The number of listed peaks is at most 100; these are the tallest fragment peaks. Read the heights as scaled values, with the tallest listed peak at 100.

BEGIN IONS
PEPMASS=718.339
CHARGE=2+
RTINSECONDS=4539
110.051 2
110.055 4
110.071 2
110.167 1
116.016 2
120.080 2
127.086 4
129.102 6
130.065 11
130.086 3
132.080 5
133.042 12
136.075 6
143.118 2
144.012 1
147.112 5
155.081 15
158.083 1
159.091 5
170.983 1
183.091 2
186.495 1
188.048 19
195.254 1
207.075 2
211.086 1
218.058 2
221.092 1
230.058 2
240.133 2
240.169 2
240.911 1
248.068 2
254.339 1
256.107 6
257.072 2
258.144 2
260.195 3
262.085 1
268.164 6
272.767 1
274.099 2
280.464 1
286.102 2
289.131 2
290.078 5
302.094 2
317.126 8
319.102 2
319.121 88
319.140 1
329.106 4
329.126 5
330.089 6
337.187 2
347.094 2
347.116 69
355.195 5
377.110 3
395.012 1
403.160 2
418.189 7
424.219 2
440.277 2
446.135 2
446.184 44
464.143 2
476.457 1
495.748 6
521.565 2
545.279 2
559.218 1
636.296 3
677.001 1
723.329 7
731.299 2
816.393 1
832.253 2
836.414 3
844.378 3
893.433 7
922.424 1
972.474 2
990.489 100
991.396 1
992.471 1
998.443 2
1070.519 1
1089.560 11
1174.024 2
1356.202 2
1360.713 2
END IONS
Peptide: C(+57.02)WVPGLSSC(+57.02)ELK (almost certain, 99%)
Modified residues: carbamidomethylation on C1 and carbamidomethylation on C9
Cleavages seen: 8 of 11
Order not shown by the fragments: C1-W2, S8-E10
Matched peaks:
m/z 147.112: y1
m/z 260.195: y2
m/z 636.296: y5
m/z 723.329: y6
m/z 836.414: y7
m/z 893.433: y8
m/z 990.489: y9
m/z 495.748: y9^2+
m/z 1089.560: y10
m/z 545.279: y10^2+
m/z 347.116: b2
m/z 446.184: b3
m/z 129.102: y1-18
m/z 130.086: y1-17
m/z 972.474: y9-18
m/z 329.106: b2-18
m/z 133.042: a1
m/z 319.121: a2
m/z 418.189: a3
m/z 127.086: internal-PG-28
m/z 155.081: internal-PG
m/z 230.058: internal-SC(+57.02)-18
m/z 240.133: internal-GLS-18
m/z 248.068: internal-SC(+57.02)
m/z 258.144: internal-GLS
m/z 262.085: internal-C(+57.02)E-28
m/z 268.164: internal-PGL
m/z 290.078: internal-C(+57.02)E
m/z 355.195: internal-PGLS
m/z 377.110: internal-SC(+57.02)E
m/z 403.160: internal-C(+57.02)EL
m/z 464.143: internal-SSC(+57.02)E
m/z 159.091: imm(W)

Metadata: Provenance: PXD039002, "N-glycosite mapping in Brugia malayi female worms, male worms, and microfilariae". Taxonomy: Brugia malayi. Recorded for this sample: material: whole worms; time: adult female; treatment: PNGase F deglycosylation in 18O water; extract: total tryptic peptides (no enrichment). The protease here was trypsin. Peptides were fragmented with HCD and the spectra were recorded on Q Exactive.